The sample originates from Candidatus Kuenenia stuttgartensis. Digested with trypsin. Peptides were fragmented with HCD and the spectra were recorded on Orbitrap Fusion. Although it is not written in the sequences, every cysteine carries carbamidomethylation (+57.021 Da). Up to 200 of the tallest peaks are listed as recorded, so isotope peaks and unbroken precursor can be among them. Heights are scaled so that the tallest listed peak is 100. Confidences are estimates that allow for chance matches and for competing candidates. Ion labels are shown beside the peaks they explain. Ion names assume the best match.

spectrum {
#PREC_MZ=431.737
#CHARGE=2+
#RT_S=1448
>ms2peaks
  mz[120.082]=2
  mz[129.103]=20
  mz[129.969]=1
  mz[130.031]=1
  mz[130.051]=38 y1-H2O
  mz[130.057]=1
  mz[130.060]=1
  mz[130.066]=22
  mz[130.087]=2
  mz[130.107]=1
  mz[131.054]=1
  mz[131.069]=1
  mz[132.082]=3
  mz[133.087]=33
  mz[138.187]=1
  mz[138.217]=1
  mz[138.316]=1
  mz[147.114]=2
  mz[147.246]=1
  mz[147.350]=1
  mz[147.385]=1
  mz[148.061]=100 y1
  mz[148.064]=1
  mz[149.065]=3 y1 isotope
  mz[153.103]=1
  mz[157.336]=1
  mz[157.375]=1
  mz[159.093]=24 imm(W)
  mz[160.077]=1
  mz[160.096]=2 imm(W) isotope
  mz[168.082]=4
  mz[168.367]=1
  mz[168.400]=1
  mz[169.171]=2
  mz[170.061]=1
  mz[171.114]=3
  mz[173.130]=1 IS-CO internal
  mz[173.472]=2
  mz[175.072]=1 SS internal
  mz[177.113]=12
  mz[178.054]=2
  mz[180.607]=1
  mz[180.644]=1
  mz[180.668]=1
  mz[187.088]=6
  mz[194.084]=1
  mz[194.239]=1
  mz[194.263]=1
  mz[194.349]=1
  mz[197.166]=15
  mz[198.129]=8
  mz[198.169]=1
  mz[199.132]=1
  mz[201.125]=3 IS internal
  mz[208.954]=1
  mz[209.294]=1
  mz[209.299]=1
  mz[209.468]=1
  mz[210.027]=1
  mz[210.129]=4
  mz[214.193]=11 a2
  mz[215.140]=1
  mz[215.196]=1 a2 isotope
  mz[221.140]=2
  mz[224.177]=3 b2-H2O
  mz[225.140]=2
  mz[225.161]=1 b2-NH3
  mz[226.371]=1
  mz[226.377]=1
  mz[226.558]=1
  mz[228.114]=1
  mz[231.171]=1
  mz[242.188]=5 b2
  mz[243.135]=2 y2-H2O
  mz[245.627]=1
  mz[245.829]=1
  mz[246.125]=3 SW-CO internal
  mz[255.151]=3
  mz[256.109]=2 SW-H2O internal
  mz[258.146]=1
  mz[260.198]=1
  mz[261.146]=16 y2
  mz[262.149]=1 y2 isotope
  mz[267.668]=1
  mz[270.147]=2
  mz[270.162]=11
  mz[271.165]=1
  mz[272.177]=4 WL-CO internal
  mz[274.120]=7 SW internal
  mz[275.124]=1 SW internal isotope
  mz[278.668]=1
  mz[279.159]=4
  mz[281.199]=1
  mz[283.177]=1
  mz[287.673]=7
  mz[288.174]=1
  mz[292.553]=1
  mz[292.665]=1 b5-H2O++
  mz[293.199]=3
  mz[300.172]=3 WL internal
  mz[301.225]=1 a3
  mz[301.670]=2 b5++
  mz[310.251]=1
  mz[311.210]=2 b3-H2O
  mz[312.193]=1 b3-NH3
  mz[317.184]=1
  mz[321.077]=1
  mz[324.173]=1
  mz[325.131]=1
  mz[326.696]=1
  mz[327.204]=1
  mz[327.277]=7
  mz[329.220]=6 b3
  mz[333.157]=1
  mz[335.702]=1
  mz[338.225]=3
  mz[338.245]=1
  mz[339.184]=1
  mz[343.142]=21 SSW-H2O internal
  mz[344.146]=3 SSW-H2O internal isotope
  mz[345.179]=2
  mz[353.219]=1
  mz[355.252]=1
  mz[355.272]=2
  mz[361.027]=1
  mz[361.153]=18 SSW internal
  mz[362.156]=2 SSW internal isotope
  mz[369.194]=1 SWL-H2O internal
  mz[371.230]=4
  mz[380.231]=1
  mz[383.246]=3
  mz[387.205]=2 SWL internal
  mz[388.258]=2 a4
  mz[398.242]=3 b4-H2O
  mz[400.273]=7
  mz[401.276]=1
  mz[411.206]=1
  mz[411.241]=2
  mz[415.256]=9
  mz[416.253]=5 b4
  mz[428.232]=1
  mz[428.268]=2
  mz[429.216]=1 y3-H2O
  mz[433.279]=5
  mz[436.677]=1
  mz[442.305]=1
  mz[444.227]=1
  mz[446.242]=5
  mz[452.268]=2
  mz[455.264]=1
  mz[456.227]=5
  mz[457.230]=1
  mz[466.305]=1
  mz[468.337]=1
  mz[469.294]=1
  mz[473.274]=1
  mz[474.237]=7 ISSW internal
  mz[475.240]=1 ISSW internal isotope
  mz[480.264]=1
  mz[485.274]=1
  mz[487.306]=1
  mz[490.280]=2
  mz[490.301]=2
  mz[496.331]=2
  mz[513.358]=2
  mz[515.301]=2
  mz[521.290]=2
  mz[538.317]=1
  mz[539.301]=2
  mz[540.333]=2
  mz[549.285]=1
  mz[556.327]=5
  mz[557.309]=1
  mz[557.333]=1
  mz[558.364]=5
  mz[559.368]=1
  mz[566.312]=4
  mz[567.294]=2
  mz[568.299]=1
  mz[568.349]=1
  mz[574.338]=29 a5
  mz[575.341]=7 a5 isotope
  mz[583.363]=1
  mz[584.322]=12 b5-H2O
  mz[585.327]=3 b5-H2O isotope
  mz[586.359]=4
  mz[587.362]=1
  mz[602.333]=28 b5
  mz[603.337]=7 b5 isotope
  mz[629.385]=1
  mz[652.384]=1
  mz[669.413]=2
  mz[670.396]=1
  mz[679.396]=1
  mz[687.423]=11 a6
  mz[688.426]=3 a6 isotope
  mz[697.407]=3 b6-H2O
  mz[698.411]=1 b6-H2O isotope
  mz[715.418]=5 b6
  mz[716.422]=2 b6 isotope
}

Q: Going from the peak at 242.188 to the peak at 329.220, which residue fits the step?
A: A gap of 87.032 fits serine (S), residue mass 87.032.

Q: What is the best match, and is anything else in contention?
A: KISSWLE
Posterior probability: 95%
Next best: none

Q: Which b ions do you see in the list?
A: b2, b3, b4, b5 and b6.

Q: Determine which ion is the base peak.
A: m/z 148.061 is assigned as y1, that is, the last residue (E), charge 1+.

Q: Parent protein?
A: Small ribosomal subunit protein uS4 (rpsD, A0A2C9CID0, Kuenenia stuttgartiensis), residues 191 to 197.